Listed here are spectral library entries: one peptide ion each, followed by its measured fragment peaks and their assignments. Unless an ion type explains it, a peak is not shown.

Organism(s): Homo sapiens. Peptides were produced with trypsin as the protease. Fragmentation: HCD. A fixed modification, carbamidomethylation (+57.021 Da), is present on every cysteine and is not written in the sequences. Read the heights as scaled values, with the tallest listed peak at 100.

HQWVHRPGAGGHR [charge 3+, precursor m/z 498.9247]
110.072	67	immonium H
112.087	2	immonium R-NH3
157.109	2	y1-H2O
175.119	25	y1
248.115	6	b2-H2O
249.099	21	b2-NH3
266.125	28	b2
294.168	2	y2-H2O
326.170	3	y7++
404.221	5	y8++
414.211	3	b6-NH3++
422.721	4	b6++
423.220	4	b6++ iso1
434.194	4	b3-H2O
452.204	5	b3
464.237	5	y9-NH3++
472.751	16	y9++
492.922	6	precursor-H2O+++
493.253	8	precursor-NH3+++
513.774	2	y10-NH3++
522.285	22	y10++
551.271	3	b4
554.279	2	y6
579.317	3	int WVHR
592.304	3	b11++
606.815	10	y11-NH3++
615.325	100	y11++
634.310	3	y7-NH3
651.334	30	y7
660.829	4	b12++
670.844	16	y12-NH3++
679.354	58	y12++
790.403	3	y8-NH3
927.466	2	y9-NH3
1183.590	3	b11
Chance of being right: 0.99

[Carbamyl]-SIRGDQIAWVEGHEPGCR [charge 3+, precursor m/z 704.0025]
102.055	12	immonium E
110.072	31	immonium H
159.092	94	immonium W
175.120	19	y1
324.130	7	int EGH
378.167	21	y6++
406.677	23	y7++
442.734	16	b8++
462.195	8	y8-H2O++
471.199	8	y8++
489.224	100	y4
520.734	18	y9++
572.278	8	b5
613.775	17	y10++
618.268	19	y5
697.997	13	precursor-H2O+++
700.339	35	b6
746.865	14	b13++
755.328	22	y6
811.393	17	b14++
811.889	29	b14++ iso1
812.347	49	y7
884.457	86	b8
941.387	59	y8
1040.448	24	y9
1070.539	41	b9
1226.545	16	y10
Chance of being right: 0.99